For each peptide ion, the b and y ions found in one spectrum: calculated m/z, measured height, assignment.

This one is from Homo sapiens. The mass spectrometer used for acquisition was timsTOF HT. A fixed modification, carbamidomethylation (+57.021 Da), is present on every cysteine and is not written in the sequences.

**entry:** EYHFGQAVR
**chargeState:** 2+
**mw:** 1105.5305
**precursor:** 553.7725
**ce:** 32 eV
| Mass | Relative | ion |
| ---: | ---: | ---: |
| 274.187 | 8 | y2 |
| 345.224 | 10 | y3 |
| 430.172 | 16 | b3 |
| 473.283 | 9 | y4 |
| 530.305 | 58 | y5 |
| 577.241 | 8 | b4 |
| 634.262 | 8 | b5 |
| 677.373 | 100 | y6 |
| 762.321 | 7 | b6 |
| 814.432 | 34 | y7 |
| 833.358 | 20 | b7 |
$$$$

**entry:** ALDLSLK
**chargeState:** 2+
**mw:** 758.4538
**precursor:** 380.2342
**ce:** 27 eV
| Mass | Relative | ion |
| ---: | ---: | ---: |
| 260.197 | 50 | y2 |
| 300.155 | 59 | b3 |
| 347.229 | 36 | y3 |
| 460.313 | 46 | y4 |
| 575.340 | 42 | y5 |
| 688.424 | 100 | y6 |
$$$$

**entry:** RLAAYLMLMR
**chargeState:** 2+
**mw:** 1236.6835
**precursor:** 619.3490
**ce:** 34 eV
| Mass | Relative | ion |
| ---: | ---: | ---: |
| 306.159 | 100 | y2 |
| 550.284 | 60 | y4 |
| 575.330 | 91 | b5 |
| 663.368 | 56 | y5 |
| 688.414 | 40 | b6 |
| 819.455 | 70 | b7 |
| 826.431 | 39 | y6 |
| 932.539 | 29 | b8 |
| 968.506 | 26 | y8 |
| 1081.590 | 47 | y9 |
$$$$

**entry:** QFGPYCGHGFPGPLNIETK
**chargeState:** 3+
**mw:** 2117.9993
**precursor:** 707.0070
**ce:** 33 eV
| Mass | Relative | ion |
| ---: | ---: | ---: |
| 248.160 | 30 | y2 |
| 333.156 | 22 | b3 |
| 377.203 | 41 | y3 |
| 407.737 | 59 | y7^2 |
| 484.774 | 100 | y9^2 |
| 490.287 | 18 | y4 |
| 558.308 | 49 | y10^2 |
| 576.240 | 20 | b10^2 |
| 593.272 | 19 | b5 |
| 604.330 | 20 | y5 |
| 655.349 | 34 | y12^2 |
| 717.414 | 27 | y6 |
| 763.875 | 29 | y14^2 |
| 814.467 | 54 | y7 |
| 871.488 | 53 | y8 |
| 893.933 | 21 | y16^2 |
| 922.443 | 77 | y17^2 |
| 968.541 | 21 | y9 |
| 995.978 | 32 | y18^2 |
| 1115.609 | 15 | y10 |
| 1172.631 | 19 | y11 |
| 1309.690 | 17 | y12 |
$$$$

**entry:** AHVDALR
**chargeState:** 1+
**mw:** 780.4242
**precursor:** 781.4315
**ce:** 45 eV
| Mass | Relative | ion |
| ---: | ---: | ---: |
| 308.172 | 93 | b3 |
| 359.240 | 100 | y3 |
| 423.199 | 59 | b4 |
| 494.236 | 74 | b5 |
| 607.320 | 29 | b6 |
$$$$

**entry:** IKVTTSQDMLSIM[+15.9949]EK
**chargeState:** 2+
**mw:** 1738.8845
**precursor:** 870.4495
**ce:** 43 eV
| Mass | Relative | ion |
| ---: | ---: | ---: |
| 242.186 | 84 | b2 |
| 341.255 | 59 | b3 |
| 423.191 | 84 | y3 |
| 442.302 | 86 | b4 |
| 536.275 | 93 | y4 |
| 543.350 | 78 | b5 |
| 623.307 | 100 | y5 |
| 630.382 | 90 | b6 |
| 736.391 | 98 | y6 |
| 758.441 | 61 | b7 |
| 867.431 | 56 | y7 |
| 873.468 | 66 | b8 |
| 982.458 | 81 | y8 |
| 1110.517 | 76 | y9 |
| 1117.592 | 55 | b10 |
| 1197.549 | 44 | y10 |
| 1298.597 | 36 | y11 |
| 1317.708 | 42 | b12 |
| 1399.644 | 66 | y12 |
| 1498.713 | 38 | y13 |
$$$$

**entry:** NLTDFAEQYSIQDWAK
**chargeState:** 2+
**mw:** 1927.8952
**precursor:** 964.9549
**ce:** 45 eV
| Mass | Relative | ion |
| ---: | ---: | ---: |
| 218.150 | 5 | y2 |
| 228.134 | 15 | b2 |
| 329.182 | 31 | b3 |
| 404.229 | 30 | y3 |
| 444.209 | 50 | b4 |
| 519.256 | 68 | y4 |
| 591.277 | 45 | b5 |
| 647.315 | 61 | y5 |
| 662.314 | 40 | b6 |
| 760.399 | 22 | y6 |
| 791.357 | 8 | b7 |
| 847.431 | 100 | y7 |
| 919.416 | 23 | b8 |
| 1010.494 | 75 | y8 |
| 1082.479 | 18 | b9 |
| 1138.553 | 47 | y9 |
| 1169.511 | 5 | b10 |
| 1267.595 | 12 | y10 |
| 1282.595 | 4 | b11 |
| 1338.632 | 27 | y11 |
| 1410.654 | 5 | b12 |
| 1485.701 | 3 | y12 |
| 1525.681 | 5 | b13 |
| 1600.728 | 7 | y13 |
$$$$

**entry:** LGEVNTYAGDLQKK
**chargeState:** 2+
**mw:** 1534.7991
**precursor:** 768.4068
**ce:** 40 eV
| Mass | Relative | ion |
| ---: | ---: | ---: |
| 275.208 | 100 | y2 |
| 300.155 | 28 | b3 |
| 399.224 | 64 | b4 |
| 403.266 | 61 | y3 |
| 513.267 | 24 | b5 |
| 516.350 | 34 | y4 |
| 614.314 | 32 | b6 |
| 631.377 | 34 | y5 |
| 688.399 | 48 | y6 |
| 759.436 | 55 | y7 |
| 922.499 | 45 | y8 |
| 1020.463 | 34 | b10 |
| 1023.547 | 31 | y9 |
| 1137.590 | 55 | y10 |
| 1236.658 | 39 | y11 |
| 1261.606 | 49 | b12 |
$$$$

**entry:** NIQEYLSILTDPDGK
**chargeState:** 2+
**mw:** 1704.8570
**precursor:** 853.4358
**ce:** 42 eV
| Mass | Relative | ion |
| ---: | ---: | ---: |
| 228.134 | 29 | b2 |
| 356.193 | 41 | b3 |
| 416.214 | 29 | y4 |
| 485.235 | 33 | b4 |
| 531.241 | 47 | y5 |
| 632.289 | 34 | y6 |
| 648.299 | 100 | b5 |
| 745.373 | 39 | y7 |
| 761.383 | 36 | b6 |
| 848.415 | 28 | b7 |
| 858.457 | 47 | y8 |
| 945.489 | 54 | y9 |
| 961.499 | 30 | b8 |
| 1058.573 | 60 | y10 |
| 1221.636 | 52 | y11 |
| 1350.679 | 22 | y12 |
| 1478.737 | 37 | y13 |
$$$$